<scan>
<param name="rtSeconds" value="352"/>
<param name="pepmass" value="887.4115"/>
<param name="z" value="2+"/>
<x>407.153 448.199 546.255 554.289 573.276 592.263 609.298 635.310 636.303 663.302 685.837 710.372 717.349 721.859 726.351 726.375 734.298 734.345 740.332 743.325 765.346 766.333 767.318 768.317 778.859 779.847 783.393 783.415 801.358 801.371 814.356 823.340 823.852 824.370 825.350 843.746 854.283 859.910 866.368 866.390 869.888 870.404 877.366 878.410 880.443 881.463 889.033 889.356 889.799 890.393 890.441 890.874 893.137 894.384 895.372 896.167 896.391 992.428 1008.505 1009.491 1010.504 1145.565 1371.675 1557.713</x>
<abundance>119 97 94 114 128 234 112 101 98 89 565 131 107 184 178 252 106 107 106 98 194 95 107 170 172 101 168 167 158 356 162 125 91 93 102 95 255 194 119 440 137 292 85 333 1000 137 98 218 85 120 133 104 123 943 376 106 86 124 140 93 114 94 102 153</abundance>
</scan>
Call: ATC[Carbamidomethyl]APQHGAPGPGPADAAK
Chance of being right: 0.99
Modified residues: carbamidomethylation on C3; Elemental formula: C74H116N24O25S; Matched intensity: 44%; Cleavages seen: 10 of 18; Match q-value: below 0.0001; Order not shown by the fragments: A1-T2, C3-A4, P5-Q6, P12-D16
Assigned peaks: 880.44 = y10, 894.38 = b9, 685.84 = y15(2+), 866.39 = a9, 801.37 = y17(2+), 878.41 = prec-H2O(2+), 726.38 = y8, 783.39 = y9, 814.36 = b18(2+), 1008.51 = y12, 573.28 = y13(2+), 823.34 = b8, 554.29 = y6-H2O, 743.33 = b16(2+), 766.33 = b7, 1145.57 = y13, 877.37 = b9-NH3

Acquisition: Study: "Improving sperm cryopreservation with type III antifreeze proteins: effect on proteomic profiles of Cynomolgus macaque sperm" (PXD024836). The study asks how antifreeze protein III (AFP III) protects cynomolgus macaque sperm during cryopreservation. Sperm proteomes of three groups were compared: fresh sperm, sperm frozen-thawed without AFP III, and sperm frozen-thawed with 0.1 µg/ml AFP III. Washed sperm were sonicated in lysis buffer, and protein was quantified by BCA and digested with trypsin. Peptides were separated on a 25 cm C18 column with a nanoElute UHPLC and analysed label-free on a timsTOF Pro in PASEF mode. Conditions of this sample: organism: Macaca fascicularis; material: sperm. Enzymatic digestion was performed using trypsin. The instrument used was timsTOF Pro.